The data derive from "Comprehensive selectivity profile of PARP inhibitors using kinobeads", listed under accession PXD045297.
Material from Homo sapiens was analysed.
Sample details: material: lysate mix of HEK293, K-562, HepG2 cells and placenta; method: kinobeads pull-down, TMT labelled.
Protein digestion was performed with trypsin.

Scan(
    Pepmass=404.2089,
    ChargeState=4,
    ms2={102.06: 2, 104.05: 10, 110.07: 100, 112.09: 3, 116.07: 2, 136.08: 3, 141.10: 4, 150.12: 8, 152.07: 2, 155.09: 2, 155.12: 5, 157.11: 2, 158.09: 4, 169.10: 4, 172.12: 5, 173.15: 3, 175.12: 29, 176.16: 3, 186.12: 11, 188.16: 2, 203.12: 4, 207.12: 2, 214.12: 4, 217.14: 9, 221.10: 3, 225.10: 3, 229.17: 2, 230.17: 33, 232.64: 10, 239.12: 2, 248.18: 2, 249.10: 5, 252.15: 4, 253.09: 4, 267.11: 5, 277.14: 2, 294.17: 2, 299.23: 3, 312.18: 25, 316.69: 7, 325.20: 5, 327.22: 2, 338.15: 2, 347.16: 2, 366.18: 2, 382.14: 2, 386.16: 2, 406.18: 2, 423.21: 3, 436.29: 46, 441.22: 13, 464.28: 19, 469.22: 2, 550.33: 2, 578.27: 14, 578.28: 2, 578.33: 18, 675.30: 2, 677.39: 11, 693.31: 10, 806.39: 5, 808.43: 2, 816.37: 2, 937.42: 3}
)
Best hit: (+229.16)-PHNVMIDHEHR
Chance of being right: 99%
Molecular formula: C66[13C]4H109N22[15N]O19S | Precursor mass error: -1.9 ppm | Backbone bonds with an ion: 10 of 10 | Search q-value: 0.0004 | Observed mass: 1612.806 Da
Annotated peaks: 110.07 immonium H, 436.29 a2+, 230.17 whole tag, 175.12 y1+, 312.18 y2+, 464.28 b2+, 578.33 b3+, 441.22 y3+, 186.12 internal NV-CO, 677.39 b4+, 693.31 y5+, 104.05 immonium M, 232.64 b2++, 249.10 internal HE-H2O, 267.11 internal HE, 806.39 y6+, 158.09 y1-NH3+, 253.09 internal DH, 214.12 internal NV, 423.21 y3-H2O+, 299.23 a1+, 937.42 y7+, 225.10 internal DH-CO, 112.09 immonium R-NH3, 294.17 y2-H2O+, 808.43 b5+, 578.28 y4+, 327.22 b1+, 366.18 internal IDH, 102.06 immonium E, 469.22 y7++, 239.12 internal HE-CO, 382.14 internal DHE, 550.33 a3+, 338.15 y5-H2O++, 347.16 y5++, 675.30 y5-H2O+, 157.11 y1-H2O+